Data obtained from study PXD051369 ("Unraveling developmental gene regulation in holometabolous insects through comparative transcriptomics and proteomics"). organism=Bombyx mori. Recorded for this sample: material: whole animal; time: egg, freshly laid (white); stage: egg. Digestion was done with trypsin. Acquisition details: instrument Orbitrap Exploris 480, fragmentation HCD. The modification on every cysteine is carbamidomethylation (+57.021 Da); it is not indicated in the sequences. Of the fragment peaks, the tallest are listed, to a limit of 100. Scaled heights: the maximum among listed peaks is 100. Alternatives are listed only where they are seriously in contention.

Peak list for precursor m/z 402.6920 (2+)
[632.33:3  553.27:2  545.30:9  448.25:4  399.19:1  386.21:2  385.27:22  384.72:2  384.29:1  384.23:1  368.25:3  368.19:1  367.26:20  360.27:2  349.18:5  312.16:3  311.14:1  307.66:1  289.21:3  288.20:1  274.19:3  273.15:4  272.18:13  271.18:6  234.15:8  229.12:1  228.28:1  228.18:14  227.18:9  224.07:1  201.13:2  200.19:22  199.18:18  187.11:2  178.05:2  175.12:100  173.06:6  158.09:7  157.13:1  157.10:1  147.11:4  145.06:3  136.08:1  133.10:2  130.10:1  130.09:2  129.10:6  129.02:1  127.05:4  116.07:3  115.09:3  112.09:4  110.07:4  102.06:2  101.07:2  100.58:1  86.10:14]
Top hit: GDSPVDSK
P(correct): 90%
Not ruled out: none
Modifications: none | Formula: C32H53N9O15 | Theoretical neutral mass: 803.3661 Da | Precursor error: +4.1 ppm | Explained intensity: 15% | Backbone bonds with an ion: 6 of 7 | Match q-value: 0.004 | Measured neutral mass: 803.369 Da | Cleavage: one end was not made by the enzyme | Order taken from the database: G1-D2
Peaks accounted for: y1 at 147.11, y2 at 234.15, y3 at 349.18, y4 at 448.25, y5 at 545.30, y5++ at 273.15, y6 at 632.33, b2 at 173.06, y1-H2O at 129.10, y1-NH3 at 130.09, y6-H2O++ at 307.66, a2 at 145.06